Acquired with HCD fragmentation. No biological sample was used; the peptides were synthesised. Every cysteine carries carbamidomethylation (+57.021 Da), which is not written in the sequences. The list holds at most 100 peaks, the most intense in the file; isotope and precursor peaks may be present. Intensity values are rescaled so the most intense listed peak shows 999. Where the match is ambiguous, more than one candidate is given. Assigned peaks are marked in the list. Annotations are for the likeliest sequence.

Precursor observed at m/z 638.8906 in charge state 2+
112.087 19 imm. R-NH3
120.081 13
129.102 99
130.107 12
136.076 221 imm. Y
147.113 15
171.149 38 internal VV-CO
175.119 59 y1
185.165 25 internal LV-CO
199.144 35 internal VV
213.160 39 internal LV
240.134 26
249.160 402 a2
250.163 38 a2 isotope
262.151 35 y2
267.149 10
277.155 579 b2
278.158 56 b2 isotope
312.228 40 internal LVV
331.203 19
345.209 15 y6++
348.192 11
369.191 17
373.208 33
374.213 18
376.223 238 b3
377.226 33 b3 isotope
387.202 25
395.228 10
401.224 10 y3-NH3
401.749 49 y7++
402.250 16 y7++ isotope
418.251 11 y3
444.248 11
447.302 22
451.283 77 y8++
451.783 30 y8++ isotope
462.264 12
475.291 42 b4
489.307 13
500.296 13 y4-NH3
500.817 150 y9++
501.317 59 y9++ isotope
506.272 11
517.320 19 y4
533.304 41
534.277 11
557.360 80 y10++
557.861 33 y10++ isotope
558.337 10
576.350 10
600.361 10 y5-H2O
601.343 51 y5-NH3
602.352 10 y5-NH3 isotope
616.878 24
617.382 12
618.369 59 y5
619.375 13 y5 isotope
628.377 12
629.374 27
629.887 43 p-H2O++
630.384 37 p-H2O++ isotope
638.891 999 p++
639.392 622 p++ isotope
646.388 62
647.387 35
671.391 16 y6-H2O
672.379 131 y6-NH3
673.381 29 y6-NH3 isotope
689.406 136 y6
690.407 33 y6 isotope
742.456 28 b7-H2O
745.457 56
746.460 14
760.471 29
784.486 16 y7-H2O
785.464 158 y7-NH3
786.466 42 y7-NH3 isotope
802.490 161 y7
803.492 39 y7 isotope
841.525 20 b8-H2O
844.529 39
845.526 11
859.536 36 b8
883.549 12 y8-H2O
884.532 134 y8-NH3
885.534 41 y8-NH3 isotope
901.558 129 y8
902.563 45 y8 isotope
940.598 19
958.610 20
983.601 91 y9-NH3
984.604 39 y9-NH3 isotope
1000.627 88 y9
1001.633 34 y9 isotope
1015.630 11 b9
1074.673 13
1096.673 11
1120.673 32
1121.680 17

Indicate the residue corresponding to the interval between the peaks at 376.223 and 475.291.
The match is valine (V): gap 99.068, residue mass 99.068.

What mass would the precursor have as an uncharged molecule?
That works out to 1275.767 Da: (m/z − 1.00728) × 2.

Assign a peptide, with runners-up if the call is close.
YLVVLATVRSR - very high

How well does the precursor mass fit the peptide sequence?
The error is +0.3 ppm, given a calculated m/z of 638.8904.